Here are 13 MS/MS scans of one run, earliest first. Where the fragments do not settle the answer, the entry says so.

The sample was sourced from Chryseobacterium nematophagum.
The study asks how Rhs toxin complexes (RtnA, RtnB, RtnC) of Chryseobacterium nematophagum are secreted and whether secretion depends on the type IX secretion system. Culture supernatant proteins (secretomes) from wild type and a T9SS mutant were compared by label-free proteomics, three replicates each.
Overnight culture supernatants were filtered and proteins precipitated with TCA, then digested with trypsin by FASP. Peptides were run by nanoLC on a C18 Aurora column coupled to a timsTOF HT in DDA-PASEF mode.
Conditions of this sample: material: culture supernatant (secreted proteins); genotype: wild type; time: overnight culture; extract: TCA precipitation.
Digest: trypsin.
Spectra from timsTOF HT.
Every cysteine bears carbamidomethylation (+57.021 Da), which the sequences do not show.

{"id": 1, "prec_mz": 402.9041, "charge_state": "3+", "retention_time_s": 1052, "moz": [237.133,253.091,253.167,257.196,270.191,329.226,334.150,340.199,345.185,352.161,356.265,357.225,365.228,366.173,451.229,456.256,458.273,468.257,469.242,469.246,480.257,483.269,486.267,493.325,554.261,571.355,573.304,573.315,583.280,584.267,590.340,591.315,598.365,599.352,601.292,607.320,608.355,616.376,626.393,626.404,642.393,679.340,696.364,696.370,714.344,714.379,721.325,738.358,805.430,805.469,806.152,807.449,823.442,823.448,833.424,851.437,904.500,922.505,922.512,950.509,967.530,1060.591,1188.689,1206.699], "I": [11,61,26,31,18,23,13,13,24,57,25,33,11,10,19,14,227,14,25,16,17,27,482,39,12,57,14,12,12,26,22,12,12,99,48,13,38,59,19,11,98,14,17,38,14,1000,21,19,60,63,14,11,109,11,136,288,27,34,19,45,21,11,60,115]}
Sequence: unknown
Precursor neutral mass: 1205.690 Da

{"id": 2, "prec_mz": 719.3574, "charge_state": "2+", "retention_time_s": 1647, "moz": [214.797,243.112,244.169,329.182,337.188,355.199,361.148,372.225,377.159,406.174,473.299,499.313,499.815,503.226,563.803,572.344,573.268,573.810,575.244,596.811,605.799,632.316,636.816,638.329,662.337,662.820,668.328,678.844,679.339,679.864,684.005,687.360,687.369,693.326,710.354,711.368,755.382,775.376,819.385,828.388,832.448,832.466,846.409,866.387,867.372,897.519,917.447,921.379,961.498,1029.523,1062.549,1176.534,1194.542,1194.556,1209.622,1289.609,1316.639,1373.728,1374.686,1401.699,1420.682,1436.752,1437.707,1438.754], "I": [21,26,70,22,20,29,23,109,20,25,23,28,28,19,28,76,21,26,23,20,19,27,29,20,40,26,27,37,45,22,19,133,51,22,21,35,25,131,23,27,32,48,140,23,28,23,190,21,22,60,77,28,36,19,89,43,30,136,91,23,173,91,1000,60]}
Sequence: NNFTQ(+0.98)M(+15.99)IAKEPK
Confidence in the match: 90%
Other possibilities: nothing close
Bonds covered: 7 of 11 | Precursor neutral mass: 1436.700 Da | Order taken from the database: M6-I7, A8-E10, P11-K12
Annotated peaks:
ion	m/z
y2	244.17
y3-H2O	355.20
y5	572.34
y10-NH3²⁺	596.81
y11²⁺	662.34
parent-CH4SO²⁺	687.36
parent-H2O²⁺	710.35
y7	832.47
b7	866.39
y8	961.50
y9	1062.55
b10-H2O	1176.53
b10	1194.54
y10	1209.62
parent	1437.71

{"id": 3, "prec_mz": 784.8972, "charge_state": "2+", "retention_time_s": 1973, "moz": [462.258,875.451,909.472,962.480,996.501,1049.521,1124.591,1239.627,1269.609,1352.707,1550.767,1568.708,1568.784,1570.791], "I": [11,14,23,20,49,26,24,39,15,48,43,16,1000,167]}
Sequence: SEIN(+0.98)KSSFNVDLSK
Confidence in the match: 90%
Other possibilities: nothing close
Bonds covered: 6 of 13 | Precursor neutral mass: 1567.780 Da | Order taken from the database: S1-E2, S7-V10, D11-K14
Annotated peaks:
ion	m/z
y4	462.26
y8	909.47
y9	996.50
y10	1124.59
y11	1239.63
y12	1352.71
parent	1568.78

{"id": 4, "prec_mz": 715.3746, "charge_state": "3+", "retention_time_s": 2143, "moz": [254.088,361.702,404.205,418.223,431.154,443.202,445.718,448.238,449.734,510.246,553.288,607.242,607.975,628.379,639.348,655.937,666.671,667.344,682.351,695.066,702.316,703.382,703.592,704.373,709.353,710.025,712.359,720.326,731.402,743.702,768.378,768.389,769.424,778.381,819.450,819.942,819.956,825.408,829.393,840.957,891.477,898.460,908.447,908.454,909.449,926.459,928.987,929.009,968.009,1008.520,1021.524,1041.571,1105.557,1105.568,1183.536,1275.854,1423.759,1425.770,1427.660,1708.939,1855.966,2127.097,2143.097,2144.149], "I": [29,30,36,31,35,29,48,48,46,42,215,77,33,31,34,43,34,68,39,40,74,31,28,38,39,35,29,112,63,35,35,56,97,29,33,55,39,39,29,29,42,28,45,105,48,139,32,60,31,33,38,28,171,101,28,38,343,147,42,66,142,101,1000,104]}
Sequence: N(+0.98)HLTSLTGTLPNYDNNKLK
Confidence in the match: 80%
Other possibilities: nothing close
Precursor neutral mass: 2143.102 Da
Annotated peaks:
ion	m/z
b8-H2O²⁺	404.21
y9²⁺	553.29
a6	639.35
b6	667.34
y6	731.40
b7	768.39
b8	825.41
a9	898.46
b9-H2O	908.45
b9-H2O+i	909.45
b9	926.46
y8	1008.52
b10-H2O	1021.52
y9	1105.57

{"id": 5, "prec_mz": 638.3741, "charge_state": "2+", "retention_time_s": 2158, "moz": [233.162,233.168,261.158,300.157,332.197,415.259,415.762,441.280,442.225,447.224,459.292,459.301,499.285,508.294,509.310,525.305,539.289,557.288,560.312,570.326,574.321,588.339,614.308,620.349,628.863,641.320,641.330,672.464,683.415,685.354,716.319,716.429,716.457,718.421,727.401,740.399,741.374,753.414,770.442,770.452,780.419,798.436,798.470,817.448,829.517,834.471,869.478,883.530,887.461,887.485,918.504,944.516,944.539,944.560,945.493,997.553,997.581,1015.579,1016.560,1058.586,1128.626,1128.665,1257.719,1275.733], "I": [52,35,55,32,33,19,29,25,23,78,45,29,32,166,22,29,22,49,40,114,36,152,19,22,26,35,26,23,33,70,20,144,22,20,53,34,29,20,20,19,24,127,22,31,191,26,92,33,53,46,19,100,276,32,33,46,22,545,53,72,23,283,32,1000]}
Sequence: FLAN(+0.98)LKEQLAK
Confidence in the match: 99%
Other possibilities: nothing close
Bonds covered: 9 of 10 | Precursor neutral mass: 1274.734 Da | Order taken from the database: A10-K11
Annotated peaks:
ion	m/z
a2	233.16
b2	261.16
LAN(+0.98) internal	300.16
b3	332.20
y7²⁺	415.26
y4-H2O	441.28
b4	447.22
y4	459.29
y9-H2O²⁺	499.29
y9²⁺	508.29
b5	560.31
y5-H2O	570.33
y5	588.34
y6	716.43
b7	817.45
y7	829.52
y8	944.54
b8	945.49
y9-H2O	997.58
y9	1015.58
b9	1058.59
y10	1128.67
parent	1275.73

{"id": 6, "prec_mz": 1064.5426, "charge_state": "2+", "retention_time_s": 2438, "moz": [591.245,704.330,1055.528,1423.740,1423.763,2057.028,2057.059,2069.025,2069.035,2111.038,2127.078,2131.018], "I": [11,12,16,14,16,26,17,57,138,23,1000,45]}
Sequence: TGQ(+0.98)MATIPIGDEGRNPIEVK with an M+1 precursor
Confidence in the match: 55%
Other possibilities: nothing close
Precursor neutral mass: 2127.071 Da (M+1 peak)
Annotated peaks:
ion	m/z
b6	591.25
b7	704.33
parent-NH3²⁺	1055.53
y13	1423.76
parent	2127.08

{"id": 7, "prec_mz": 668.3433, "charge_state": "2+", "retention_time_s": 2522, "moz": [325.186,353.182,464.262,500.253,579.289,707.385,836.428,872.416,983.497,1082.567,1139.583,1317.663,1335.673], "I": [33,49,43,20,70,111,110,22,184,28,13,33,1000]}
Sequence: VN(-17.03)GVFEKDFAAR
Confidence in the match: 75%
Other possibilities: nothing close
Precursor neutral mass: 1334.672 Da
Annotated peaks:
ion	m/z
a4	325.19
b4	353.18
y4	464.26
b5	500.25
y5	579.29
y6	707.39
y7	836.43
b8	872.42
y8	983.50
y9	1082.57
y10	1139.58
parent	1335.67

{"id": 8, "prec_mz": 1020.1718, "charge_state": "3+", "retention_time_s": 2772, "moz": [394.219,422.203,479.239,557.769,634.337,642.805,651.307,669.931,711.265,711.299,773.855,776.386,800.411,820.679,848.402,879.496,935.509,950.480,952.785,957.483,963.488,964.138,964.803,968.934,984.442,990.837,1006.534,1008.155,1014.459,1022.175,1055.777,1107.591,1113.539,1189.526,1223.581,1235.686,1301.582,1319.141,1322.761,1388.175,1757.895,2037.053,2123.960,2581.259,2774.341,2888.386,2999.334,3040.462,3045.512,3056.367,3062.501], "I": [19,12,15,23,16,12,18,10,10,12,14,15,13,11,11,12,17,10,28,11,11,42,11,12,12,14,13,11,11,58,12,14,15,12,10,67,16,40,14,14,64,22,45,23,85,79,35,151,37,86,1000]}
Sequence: AVNHGTYQ(+0.98)QIGMPFYDKTASTLSTELGK
Confidence in the match: 45%
Other possibilities: AVNHGTYQQ(+0.98)IGMPFYDKTASTLSTELGK - 40%
Precursor neutral mass: 3057.494 Da
Annotated peaks (top candidate):
ion	m/z
b5	479.24
y6	634.34
b12²⁺	651.31
y9	935.51
y10	1006.53
y11	1107.59
b10	1113.54
y12	1235.69
b12	1301.58
y24²⁺	1319.14
y16	1757.90
b19	2123.96
y25	2774.34
y26	2888.39

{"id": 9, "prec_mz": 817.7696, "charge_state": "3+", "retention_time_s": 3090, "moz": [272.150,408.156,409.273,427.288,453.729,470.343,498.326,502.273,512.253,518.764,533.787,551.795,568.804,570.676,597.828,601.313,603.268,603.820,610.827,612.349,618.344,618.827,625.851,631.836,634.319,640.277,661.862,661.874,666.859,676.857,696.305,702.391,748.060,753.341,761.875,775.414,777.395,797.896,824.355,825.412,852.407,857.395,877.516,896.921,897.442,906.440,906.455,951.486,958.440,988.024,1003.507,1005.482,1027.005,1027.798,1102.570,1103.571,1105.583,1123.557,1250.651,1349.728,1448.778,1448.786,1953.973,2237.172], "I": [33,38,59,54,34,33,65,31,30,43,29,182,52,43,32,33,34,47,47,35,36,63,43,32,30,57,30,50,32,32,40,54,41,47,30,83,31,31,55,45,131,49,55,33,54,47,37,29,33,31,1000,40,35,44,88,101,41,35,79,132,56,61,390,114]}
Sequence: TLIVAPQT(-18.01)AGCVGVVPMQCLQVK
Confidence in the match: 35%
Other possibilities: nothing close
Precursor neutral mass: 2450.287 Da
Annotated peaks:
ion	m/z
b4-H2O	409.27
b4	427.29
y7²⁺	453.73
b5	498.33
y9²⁺	551.80
y6	775.41
b9	877.52
y7	906.46
y8	1003.51
y9	1102.57
y9+i	1103.57
b13	1250.65
b14	1349.73
b15	1448.79
y18	1953.97
y21	2237.17

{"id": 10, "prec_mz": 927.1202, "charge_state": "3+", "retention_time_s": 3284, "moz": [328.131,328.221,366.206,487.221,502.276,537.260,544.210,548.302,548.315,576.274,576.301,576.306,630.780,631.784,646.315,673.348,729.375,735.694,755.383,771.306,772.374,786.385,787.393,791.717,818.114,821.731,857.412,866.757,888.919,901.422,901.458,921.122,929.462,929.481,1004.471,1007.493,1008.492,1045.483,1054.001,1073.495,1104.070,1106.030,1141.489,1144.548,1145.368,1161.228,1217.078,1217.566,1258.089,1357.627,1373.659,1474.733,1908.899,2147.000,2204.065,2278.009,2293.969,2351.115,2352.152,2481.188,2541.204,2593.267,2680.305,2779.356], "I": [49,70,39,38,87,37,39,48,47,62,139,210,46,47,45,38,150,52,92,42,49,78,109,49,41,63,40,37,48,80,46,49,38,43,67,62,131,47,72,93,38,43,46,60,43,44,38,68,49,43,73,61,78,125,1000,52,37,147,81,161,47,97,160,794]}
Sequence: VSLEFPPTPIHQYFN(+0.98)GIDHFYTR
Confidence in the match: 60%
Other possibilities: nothing close
Precursor neutral mass: 2778.339 Da
Annotated peaks:
ion	m/z
a5	548.30
b5	576.30
b6	673.35
b13²⁺	755.38
parent-H2O³⁺	921.12
y8	1008.49
y17-NH3²⁺	1045.48
y17²⁺	1054.00
y15	1908.90
y18	2204.07
y19	2351.12
y21	2593.27
y22	2680.31
parent	2779.36

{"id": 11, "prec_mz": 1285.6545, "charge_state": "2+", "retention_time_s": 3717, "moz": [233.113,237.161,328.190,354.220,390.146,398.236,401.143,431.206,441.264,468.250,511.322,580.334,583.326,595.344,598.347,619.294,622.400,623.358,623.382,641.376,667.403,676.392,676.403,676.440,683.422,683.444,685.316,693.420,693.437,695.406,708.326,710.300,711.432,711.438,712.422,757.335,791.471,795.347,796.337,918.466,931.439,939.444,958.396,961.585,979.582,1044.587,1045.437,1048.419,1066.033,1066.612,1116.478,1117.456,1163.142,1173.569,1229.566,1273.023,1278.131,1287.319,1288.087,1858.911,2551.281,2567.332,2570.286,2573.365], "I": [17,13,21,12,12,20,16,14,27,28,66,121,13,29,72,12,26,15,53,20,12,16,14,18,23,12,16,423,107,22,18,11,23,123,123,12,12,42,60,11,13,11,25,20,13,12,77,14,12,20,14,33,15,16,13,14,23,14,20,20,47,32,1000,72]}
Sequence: no reliable match
Precursor neutral mass: 2569.294 Da

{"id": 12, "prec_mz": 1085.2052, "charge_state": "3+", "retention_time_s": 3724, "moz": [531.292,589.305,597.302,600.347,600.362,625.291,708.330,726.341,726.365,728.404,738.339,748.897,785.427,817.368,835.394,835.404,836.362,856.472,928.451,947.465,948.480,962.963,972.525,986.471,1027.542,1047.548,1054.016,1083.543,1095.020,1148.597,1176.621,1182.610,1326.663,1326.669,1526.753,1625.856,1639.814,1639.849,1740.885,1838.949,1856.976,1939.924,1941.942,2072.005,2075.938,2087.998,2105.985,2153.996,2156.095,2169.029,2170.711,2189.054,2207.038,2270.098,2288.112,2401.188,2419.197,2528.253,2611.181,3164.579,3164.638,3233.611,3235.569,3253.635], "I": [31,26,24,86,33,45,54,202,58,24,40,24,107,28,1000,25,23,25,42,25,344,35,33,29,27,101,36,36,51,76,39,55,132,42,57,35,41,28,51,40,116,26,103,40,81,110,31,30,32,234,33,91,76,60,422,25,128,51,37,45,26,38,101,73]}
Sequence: GLGN(-17.03)GTAATPFIVTNEITDSYTVLPGDDYIR
Confidence in the match: 35%
Other possibilities: nothing close
Precursor neutral mass: 3252.594 Da
Annotated peaks:
ion	m/z
a8	597.30
b8	625.29
b9-H2O	708.33
b9	726.34
y6	738.34
y7-H2O	817.37
y7	835.39
y8	948.48
y9	1047.55
b12	1083.54
y10	1148.60
b13	1182.61
b16	1526.75
b17	1639.85
b18	1740.89
y18	2072.01
b21-H2O	2088.00
b21	2105.99
y19-NH3	2154.00
b22-H2O	2189.05
b22	2207.04
b23-H2O	2288.11
b24-H2O	2401.19
b24	2419.20
y22	2528.25

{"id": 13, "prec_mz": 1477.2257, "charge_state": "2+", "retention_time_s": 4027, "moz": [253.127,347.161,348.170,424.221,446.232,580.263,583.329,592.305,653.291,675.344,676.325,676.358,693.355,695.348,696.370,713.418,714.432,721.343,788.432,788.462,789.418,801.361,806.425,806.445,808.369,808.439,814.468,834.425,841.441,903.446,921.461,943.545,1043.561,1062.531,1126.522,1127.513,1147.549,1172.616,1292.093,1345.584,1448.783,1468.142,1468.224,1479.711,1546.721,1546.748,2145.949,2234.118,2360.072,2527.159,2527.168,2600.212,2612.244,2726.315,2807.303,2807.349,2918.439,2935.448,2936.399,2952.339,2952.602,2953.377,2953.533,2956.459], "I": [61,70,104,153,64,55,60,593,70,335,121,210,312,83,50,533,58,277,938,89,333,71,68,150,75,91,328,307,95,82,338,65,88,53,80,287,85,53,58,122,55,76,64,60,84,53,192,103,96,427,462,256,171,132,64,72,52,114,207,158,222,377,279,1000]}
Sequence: DILTDYLSPEFIQDMQ(+0.98)TQTPEQIVK
Confidence in the match: 75%
Other possibilities: DILTDYLSPEFIQDMQTQ(+0.98)TPEQIVK - 10%
Precursor neutral mass: 2952.437 Da
Annotated peaks (top candidate):
ion	m/z
y6	713.42
b6	721.34
a7	806.43
y7	814.47
b7	834.43
b8-H2O	903.45
b8	921.46
y9	1043.56
b10	1147.55
y10	1172.62
parent-H2O²⁺	1468.22
y13	1546.75
y22	2612.24
b24	2807.35